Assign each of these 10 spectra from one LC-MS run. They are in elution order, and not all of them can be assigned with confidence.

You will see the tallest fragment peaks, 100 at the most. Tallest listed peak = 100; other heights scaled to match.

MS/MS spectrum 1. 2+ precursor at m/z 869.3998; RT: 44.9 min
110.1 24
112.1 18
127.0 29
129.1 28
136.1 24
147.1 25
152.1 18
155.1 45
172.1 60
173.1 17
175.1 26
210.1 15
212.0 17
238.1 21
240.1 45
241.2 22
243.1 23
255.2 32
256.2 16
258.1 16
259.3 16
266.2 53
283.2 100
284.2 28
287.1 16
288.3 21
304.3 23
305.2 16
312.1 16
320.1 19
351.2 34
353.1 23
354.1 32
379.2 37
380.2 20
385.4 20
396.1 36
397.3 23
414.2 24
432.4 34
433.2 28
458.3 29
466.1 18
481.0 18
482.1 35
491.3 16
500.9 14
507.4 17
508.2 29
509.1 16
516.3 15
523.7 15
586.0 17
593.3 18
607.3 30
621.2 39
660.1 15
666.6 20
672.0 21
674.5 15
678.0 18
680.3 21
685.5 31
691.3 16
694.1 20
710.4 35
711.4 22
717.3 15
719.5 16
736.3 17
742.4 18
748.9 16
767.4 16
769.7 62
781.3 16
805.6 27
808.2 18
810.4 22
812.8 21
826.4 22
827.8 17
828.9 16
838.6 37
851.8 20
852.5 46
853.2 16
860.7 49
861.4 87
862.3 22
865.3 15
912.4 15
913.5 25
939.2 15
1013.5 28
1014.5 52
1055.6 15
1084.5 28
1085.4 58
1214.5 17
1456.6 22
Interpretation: (+26)-QQIEEATSDYDREK [very likely, 90%]
Calculated monoisotopic mass: 1736.7853 Da; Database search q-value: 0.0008
Assignments: 283.2 is b2; 266.2 is b2-NH3; 860.7 is parent-H2O^2+; 155.1 is b1; 710.4 is y5; 432.4 is y3; 255.2 is a2; 607.3 is y10^2+; 508.2 is b4-NH3; 127.0 is a1; 129.1 is y1-H2O; 1084.5 is y9; 1013.5 is y8; 913.5 is b8; 147.1 is y1; 136.1 is imm Y; 826.4 is b7; 672.0 is y11^2+; 507.4 is b4-H2O or y8^2+; 912.4 is y7

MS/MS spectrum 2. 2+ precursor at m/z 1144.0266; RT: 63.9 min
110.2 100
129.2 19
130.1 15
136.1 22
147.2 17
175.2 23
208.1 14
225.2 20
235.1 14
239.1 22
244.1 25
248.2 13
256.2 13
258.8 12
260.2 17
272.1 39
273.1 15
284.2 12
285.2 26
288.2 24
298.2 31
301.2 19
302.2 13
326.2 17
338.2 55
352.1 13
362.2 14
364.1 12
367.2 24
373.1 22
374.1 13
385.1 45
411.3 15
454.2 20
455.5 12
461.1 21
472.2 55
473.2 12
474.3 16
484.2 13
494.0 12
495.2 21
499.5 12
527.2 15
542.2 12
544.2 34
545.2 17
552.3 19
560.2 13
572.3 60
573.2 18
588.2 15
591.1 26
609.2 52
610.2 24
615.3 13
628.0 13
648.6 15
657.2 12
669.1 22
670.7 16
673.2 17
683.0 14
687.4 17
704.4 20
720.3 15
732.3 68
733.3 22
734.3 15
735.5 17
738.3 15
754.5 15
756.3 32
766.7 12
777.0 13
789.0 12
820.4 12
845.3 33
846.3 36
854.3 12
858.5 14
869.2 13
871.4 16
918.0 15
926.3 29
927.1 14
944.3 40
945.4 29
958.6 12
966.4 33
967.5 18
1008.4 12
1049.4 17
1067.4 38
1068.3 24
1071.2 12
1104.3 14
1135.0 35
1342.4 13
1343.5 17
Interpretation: DGVYHC(cam)LVC(cam)DTPLFHSHTK as its M+1 isotope [near certain, 99%]
Calculated monoisotopic mass: 2285.0358 Da; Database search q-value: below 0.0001
Assignments: 110.2 is imm H; 732.3 is b6; 572.3 is b5; 472.2 is y4; 609.2 is y5; 385.1 is y3; 944.3 is b8; 272.1 is b3; 1067.4 is y9; 544.2 is a5; 966.4 is y8; 845.3 is b7; 756.3 is y6; 945.4 is b8 M+1; 926.3 is b8-H2O or y15^2+; 244.1 is a3; 610.2 is y5 M+1; 1068.3 is y9 M+1; 733.3 is b6 M+1; 136.1 is imm Y; 454.2 is y4-H2O; 967.5 is y8 M+1; 573.2 is b5 M+1; 147.2 is y1; 738.3 is y6-H2O; 1104.3 is b9; 248.2 is y2; 1342.4 is y11; 869.2 is y7; 473.2 is y4 M+1

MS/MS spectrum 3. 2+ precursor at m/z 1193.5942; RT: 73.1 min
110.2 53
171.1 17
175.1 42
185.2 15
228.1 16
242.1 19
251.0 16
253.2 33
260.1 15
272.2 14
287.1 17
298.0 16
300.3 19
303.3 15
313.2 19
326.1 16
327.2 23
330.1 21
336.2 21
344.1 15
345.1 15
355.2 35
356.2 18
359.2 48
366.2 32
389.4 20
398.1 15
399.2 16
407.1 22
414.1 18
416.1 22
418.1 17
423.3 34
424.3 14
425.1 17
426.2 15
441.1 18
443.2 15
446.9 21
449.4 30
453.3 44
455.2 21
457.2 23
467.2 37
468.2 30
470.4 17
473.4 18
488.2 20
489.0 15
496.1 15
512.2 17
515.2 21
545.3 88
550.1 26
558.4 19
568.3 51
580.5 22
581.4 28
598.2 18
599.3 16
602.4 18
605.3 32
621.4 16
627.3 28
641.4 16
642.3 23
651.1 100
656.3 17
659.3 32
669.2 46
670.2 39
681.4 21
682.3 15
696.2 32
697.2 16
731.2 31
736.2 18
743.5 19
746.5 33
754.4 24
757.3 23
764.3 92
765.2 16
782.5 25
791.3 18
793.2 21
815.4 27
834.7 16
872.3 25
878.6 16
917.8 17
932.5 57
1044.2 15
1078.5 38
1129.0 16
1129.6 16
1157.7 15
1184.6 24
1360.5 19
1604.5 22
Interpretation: TTLHDTIPDYALIGTN(deam)NADIAR [likely, 75%]; or TTLHDTIPDYALIGTNN(deam)ADIAR [long shot, 20%]
These differ only in where the modification sits.
Protein match: Putative virion structural protein 21 (SPN3US_0203, G5DEU6); Location: 366-387
Assignments, taking the likeliest candidate: 764.3 is b7-H2O; 545.3 is y5; 932.5 is y9; 110.2 is imm H; 568.3 is b5; 359.2 is y3; 669.2 is b6; 453.3 is b4; 175.1 is y1 or a2; 659.3 is y6; 782.5 is b7; 754.4 is a7 or y14^2+; 1184.6 is parent-H2O^2+; 642.3 is y6-NH3; 1129.6 is a10; 228.1 is y2-H2O; 641.4 is a6 or y6-H2O; 765.2 is b7-H2O M+1; 1157.7 is b10; 185.2 is b2-H2O

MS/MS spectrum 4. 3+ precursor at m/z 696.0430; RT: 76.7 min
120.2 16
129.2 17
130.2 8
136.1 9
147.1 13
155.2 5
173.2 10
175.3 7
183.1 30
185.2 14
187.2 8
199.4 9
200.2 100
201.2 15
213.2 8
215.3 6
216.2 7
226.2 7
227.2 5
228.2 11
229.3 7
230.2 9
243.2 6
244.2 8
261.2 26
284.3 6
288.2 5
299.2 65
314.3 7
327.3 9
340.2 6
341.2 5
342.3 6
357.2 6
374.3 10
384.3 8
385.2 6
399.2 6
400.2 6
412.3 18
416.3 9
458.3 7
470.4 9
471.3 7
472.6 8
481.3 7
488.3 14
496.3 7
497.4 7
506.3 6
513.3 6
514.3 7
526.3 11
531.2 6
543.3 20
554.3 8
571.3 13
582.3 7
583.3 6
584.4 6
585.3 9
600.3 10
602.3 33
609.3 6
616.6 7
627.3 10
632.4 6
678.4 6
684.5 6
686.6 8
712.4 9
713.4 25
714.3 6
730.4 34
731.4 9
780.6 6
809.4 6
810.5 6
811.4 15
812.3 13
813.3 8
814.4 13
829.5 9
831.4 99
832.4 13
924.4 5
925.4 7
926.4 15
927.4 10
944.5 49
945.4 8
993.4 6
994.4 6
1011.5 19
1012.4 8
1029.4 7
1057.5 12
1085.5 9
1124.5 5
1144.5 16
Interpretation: AQVINTN(deam)SLSLLTQNNLNK [very likely, 90%]
Calculated monoisotopic mass: 2085.1066 Da; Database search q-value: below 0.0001
Assignments: 200.2 is b2; 831.4 is y7; 299.2 is b3; 944.5 is y8; 730.4 is y6; 602.3 is y5; 183.1 is b2-NH3; 261.2 is y2; 713.4 is y6-NH3; 412.3 is b4; 129.2 is y1-H2O; 1144.5 is y10; 926.4 is y8-H2O; 811.4 is b8-H2O; 488.3 is y4; 832.4 is y7 M+1; 147.1 is y1; 814.4 is y7-NH3; 1057.5 is y9; 526.3 is b5; 374.3 is y3; 927.4 is y8-H2O M+1; 627.3 is b6; 829.5 is b8; 585.3 is y5-NH3; 416.3 is y7^2+; 731.4 is y6 M+1; 712.4 is y6-H2O; 945.4 is y8 M+1; 1029.4 is b10; 609.3 is b6-H2O; 714.3 is y6-NH3 M+1; 584.4 is y5-H2O; 243.2 is y2-H2O

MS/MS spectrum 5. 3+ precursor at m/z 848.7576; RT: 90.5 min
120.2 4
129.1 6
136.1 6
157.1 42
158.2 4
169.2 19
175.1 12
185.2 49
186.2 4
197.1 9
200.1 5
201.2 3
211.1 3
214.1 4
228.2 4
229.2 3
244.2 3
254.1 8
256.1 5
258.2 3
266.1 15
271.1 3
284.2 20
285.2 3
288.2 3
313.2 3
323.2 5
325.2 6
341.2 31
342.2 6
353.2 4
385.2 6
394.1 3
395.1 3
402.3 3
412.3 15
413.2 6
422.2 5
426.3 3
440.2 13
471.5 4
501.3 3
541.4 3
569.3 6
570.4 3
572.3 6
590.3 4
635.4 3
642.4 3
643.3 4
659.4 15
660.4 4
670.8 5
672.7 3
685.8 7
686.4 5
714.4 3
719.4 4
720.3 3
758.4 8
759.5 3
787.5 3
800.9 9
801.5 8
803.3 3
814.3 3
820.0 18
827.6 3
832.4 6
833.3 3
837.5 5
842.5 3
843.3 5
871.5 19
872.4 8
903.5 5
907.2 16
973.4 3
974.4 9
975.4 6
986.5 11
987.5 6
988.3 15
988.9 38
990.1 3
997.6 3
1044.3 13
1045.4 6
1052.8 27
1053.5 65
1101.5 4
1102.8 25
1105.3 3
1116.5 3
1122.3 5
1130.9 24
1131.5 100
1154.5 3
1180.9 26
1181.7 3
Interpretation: SPVGVEYD(-h2o)DTERLDDLVSAVNIR [toss-up, 45%]; or SPVGVEYDD(-h2o)TERLDDLVSAVNIR [toss-up, 45%]
These differ only in where the modification sits.
Protein match: Putative major capsid protein (SPN3US_0075, G5DEG8); Location: 474-496
Assignments, taking the likeliest candidate: 1131.5 is y20^2+; 185.2 is b2; 157.1 is a2 or y1-H2O; 988.9 is y17^2+; 341.2 is b4; 1052.8 is y18^2+; 1180.9 is y21^2+; 1102.8 is y19^2+; 284.2 is b3; 871.5 is y8; 820.0 is y22^3+; 907.2 is y16^2+; 266.1 is b3-H2O; 412.3 is a5; 659.4 is y6; 440.2 is b5; 175.1 is y1; 986.5 is y9; 800.9 is y14^2+; 872.4 is y8 M+1; 758.4 is y7; 987.5 is y9 M+1; 136.1 is imm Y; 572.3 is y5; 569.3 is b6; 385.2 is y3-NH3; 837.5 is b15^2+; 323.2 is b4-H2O; 422.2 is b5-H2O; 256.1 is a3; 660.4 is y6 M+1; 1101.5 is y10; 501.3 is y4; 288.2 is y2; 402.3 is y3; 759.5 is y7 M+1; 271.1 is y2-NH3; 570.4 is b6 M+1

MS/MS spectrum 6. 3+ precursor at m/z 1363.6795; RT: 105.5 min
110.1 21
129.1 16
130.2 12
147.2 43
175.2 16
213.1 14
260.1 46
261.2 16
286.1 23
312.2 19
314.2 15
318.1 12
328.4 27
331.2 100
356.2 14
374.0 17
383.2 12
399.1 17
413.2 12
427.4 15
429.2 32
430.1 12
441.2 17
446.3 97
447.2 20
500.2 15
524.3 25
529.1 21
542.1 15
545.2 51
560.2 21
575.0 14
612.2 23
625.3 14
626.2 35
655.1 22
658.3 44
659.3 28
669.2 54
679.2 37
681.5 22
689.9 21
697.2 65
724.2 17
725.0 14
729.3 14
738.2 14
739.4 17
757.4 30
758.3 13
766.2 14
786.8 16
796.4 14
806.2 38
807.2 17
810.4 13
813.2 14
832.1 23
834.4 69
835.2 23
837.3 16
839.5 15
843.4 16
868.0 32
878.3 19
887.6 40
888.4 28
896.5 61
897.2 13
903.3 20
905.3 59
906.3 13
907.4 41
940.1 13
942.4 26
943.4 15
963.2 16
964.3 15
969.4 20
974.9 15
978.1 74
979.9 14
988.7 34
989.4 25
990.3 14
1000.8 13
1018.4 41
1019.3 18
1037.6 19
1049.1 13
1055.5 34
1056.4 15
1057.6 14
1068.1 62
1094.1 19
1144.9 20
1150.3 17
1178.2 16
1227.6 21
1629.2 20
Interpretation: ISEETHHALTELSTNAGYPITETLSGSGDLGQVLVDAIK + a sodium ion in place of a proton (+21.982 Da) (site open) [very likely, 90%]
Assignments: 331.2 is y3; 446.3 is y4; 978.1 is b18^2+; 834.4 is b7; 697.2 is b6; 1068.1 is y21^2+; 896.5 is b17^2+; 905.3 is b8; 669.2 is a6; 545.2 is y5; 260.1 is y2; 658.3 is y6; 147.2 is y1; 1018.4 is b9; 679.2 is b6-H2O; 1055.5 is y10; 868.0 is b16^2+; 757.4 is y7; 942.4 is y9; 835.2 is b7 M+1; 681.5 is b12^2+; 560.2 is b5; 1227.6 is y12; 110.1 is imm H; 447.2 is y4 M+1; 1037.6 is y10-H2O; 1019.3 is b9 M+1; 441.2 is b4-H2O; 739.4 is y7-H2O; 1178.2 is y23^2+; 963.2 is y19^2+; 314.2 is y3-NH3; 943.4 is y9 M+1; 542.1 is b5-H2O; 1056.4 is y10 M+1; 906.3 is b8 M+1; 758.3 is y7 M+1

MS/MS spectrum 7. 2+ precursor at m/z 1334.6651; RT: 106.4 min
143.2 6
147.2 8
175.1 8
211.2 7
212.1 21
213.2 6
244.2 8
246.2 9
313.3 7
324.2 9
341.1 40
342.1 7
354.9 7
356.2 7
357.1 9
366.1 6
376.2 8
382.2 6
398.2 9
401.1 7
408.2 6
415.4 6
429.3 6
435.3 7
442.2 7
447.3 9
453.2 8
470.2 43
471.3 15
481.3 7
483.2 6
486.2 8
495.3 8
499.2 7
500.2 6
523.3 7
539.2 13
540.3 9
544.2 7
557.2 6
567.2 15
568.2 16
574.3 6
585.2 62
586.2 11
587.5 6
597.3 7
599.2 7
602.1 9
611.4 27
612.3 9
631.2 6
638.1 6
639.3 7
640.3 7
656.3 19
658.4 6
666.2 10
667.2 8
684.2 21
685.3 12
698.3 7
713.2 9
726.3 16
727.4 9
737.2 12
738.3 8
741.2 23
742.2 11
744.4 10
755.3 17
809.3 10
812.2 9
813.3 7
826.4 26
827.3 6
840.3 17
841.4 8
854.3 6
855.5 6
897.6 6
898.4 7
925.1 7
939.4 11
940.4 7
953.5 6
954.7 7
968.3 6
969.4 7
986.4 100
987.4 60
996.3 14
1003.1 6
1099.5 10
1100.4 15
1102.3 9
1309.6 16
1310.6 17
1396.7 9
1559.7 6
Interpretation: GIPNEEDVAALYSPILPYDFW(diox)VK [very likely, 85%]
Calculated monoisotopic mass: 2667.3108 Da; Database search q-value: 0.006; Protein match: Putative virion structural protein 21 (SPN3US_0203, G5DEU6); Location: 291-313
Assignments: 986.4 is y7; 987.4 is y7 M+1; 611.4 is y4; 826.4 is a8; 755.3 is b7; 1309.6 is y10; 726.3 is y5; 996.3 is b10; 737.2 is b7-H2O; 1099.5 is y8; 447.3 is y3-NH3; 246.2 is y2; 1396.7 is y11; 147.2 is y1; 969.4 is y7-NH3; 854.3 is b8; 483.2 is a5; 143.2 is a2; 1559.7 is y12; 382.2 is b4

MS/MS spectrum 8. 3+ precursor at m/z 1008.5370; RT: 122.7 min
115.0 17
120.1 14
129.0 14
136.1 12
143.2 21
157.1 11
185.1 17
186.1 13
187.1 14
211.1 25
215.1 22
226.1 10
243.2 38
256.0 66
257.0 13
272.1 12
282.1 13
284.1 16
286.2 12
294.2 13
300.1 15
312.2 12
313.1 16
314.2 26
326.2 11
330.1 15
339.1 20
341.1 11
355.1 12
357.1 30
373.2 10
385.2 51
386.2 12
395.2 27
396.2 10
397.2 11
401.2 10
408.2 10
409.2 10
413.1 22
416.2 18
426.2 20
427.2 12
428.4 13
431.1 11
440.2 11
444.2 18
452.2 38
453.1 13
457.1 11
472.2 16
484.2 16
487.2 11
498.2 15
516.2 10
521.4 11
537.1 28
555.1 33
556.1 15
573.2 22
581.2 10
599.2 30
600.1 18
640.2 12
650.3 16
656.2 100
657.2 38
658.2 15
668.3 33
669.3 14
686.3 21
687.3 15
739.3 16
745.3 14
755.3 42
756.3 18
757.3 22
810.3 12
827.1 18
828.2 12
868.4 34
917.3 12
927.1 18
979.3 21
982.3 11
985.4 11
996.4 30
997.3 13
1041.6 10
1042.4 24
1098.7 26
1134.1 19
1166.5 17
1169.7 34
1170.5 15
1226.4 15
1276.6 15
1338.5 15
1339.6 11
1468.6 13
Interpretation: AALESTLAAITESLK(cam)EGDAVQLVGFGTFK [likely, 70%]
Assignments: 656.2 is y6; 256.0 is b3; 385.2 is b4; 755.3 is y7; 452.2 is y4; 657.2 is y6 M+1; 868.4 is y8; 1169.7 is y22^2+; 555.1 is b6-H2O; 668.3 is b7-H2O; 996.4 is y9; 599.2 is y5; 357.1 is a4; 395.2 is y3; 1098.7 is y20^2+; 1042.4 is b11 or y19^2+; 573.2 is b6; 757.3 is b8; 686.3 is b7 or b14^2+; 1134.1 is y21^2+; 827.1 is y15^2+; 927.1 is y17^2+; 756.3 is y7 M+1; 1166.5 is y11; 115.0 is a2; 739.3 is b8-H2O; 472.2 is b5; 1226.4 is y23^2+; 300.1 is y5^2+; 1338.5 is y13; 1276.6 is y24^2+; 556.1 is b6-H2O M+1; 120.1 is imm F; 669.3 is b7-H2O M+1; 129.0 is y1-H2O; 294.2 is y2; 453.1 is y4 M+1; 997.3 is y9 M+1; 386.2 is b4 M+1; 810.3 is b9-H2O; 1339.6 is y13 M+1; 581.2 is y5-H2O

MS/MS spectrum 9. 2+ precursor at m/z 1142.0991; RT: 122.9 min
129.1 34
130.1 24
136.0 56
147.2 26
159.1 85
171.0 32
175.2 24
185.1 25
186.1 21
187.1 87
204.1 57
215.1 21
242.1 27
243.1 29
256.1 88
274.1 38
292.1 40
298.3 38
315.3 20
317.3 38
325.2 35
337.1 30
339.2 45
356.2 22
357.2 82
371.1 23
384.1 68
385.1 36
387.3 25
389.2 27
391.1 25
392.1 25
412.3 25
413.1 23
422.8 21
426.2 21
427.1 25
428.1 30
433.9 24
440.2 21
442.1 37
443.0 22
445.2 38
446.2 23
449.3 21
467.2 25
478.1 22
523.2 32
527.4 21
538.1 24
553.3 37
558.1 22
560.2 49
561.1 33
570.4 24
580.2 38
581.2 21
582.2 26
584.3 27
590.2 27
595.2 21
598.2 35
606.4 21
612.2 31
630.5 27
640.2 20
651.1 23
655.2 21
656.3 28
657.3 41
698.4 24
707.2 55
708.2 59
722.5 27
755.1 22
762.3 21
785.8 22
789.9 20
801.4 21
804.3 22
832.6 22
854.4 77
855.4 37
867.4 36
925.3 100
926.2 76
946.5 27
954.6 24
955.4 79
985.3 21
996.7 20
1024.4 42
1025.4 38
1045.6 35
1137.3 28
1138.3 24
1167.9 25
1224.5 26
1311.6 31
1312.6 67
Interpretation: SVSTPSAQTLSSLVAFFN(deam)QLGK [likely, 75%]; or SVSTPSAQTLSSLVAFFNQ(deam)LGK [long shot, 25%]
These differ only in where the modification sits.
Protein match: Uncharacterized protein (SPN3US_0054, G5DEE7); Location: 306-327
Assignments, taking the likeliest candidate: 925.3 is y8; 256.1 is b3-H2O; 187.1 is b2; 159.1 is a2; 357.2 is b4-H2O; 955.4 is b10-NH3 or y18^2+; 854.4 is y7; 204.1 is y2; 707.2 is y6; 560.2 is y5; 1024.4 is y9; 317.3 is y3; 274.1 is b3; 445.2 is y4; 855.4 is y7 M+1; 129.1 is y1-H2O; 612.2 is b7-H2O; 1311.6 is y12; 428.1 is y4-NH3; 656.3 is y12^2+; 1224.5 is y11; 427.1 is y4-H2O

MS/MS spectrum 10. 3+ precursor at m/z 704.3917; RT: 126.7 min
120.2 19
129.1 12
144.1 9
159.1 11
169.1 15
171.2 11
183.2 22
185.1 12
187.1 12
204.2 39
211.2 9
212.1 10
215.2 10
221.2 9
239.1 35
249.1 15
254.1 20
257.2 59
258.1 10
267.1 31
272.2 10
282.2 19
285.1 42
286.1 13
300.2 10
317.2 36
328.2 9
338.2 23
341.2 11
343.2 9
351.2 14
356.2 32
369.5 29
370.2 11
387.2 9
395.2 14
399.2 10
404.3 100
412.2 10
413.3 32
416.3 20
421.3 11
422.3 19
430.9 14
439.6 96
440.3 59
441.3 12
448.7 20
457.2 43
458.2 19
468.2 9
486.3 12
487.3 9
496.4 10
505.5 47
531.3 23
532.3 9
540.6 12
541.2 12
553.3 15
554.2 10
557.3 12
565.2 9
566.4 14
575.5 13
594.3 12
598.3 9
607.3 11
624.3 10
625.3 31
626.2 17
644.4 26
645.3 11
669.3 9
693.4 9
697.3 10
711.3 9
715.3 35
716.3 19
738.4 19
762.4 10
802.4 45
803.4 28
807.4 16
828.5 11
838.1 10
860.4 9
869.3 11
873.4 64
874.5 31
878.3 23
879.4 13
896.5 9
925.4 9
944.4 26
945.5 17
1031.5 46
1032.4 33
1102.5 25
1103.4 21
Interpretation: (ac)-EIATPAISALASAASALDVIGK [likely, 80%]
Assignments: 873.4 is y9; 257.2 is a2; 1031.5 is y11; 802.4 is y8; 457.2 is b4; 285.1 is b2; 204.2 is y2; 317.2 is y3; 715.3 is y7; 1032.4 is y11 M+1; 356.2 is b3; 874.5 is y9 M+1; 625.3 is b6; 803.4 is y8 M+1; 644.4 is y6; 944.4 is y10; 1102.5 is y12; 531.3 is y5; 878.3 is y19^2+ or b9-H2O; 1103.4 is y12 M+1; 416.3 is y4; 716.3 is y7 M+1; 738.4 is b7; 945.5 is y10 M+1; 626.2 is b6 M+1; 807.4 is b8-H2O; 607.3 is b6-H2O; 645.3 is y6 M+1; 399.2 is y4-NH3; 697.3 is y7-H2O; 896.5 is b9; 532.3 is y5 M+1

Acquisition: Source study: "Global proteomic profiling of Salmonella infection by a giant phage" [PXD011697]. Sampled organism(s): Salmonella phage SPN3US. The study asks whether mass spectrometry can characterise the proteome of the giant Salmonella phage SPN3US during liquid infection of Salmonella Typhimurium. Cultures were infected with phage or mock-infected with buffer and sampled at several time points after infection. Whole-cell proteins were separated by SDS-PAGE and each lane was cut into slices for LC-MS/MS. Cells pelleted, boiled in SDS buffer, separated on 12% SDS-PAGE, each lane cut into six slices, reduced (TCEP), alkylated (iodoacetamide), trypsin digested in gel; HPLC-ESI-MS/MS on Orbitrap Fusion Lumos. Experimental condition: material: cells; medium: M9CA medium with glucose. The digesting enzyme was trypsin. Instrument | Orbitrap Fusion Lumos. The fragment scans are low resolution (about ±0.5 m/z).